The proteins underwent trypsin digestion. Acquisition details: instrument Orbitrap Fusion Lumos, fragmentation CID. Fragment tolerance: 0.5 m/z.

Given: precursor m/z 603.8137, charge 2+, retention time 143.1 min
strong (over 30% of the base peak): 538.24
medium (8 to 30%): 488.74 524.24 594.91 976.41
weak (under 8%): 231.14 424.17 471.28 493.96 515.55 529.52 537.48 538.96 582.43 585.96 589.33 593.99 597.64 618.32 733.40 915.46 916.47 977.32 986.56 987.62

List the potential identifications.
[TMT6plex]-QLM[Oxidation]DNEVL
How sure: 99%
Alternatives: none

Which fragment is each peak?
- y2, 231.14
- b2, 471.28
- b3, 618.32
- b6, 976.41
- parent-H2O 2+, 594.91
- b6 isotope, 977.32

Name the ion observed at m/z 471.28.
m/z 471.28 corresponds to b2, i.e. the first 2 residues (QL), charge 1+.

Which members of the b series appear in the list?
b2, b3 and b6.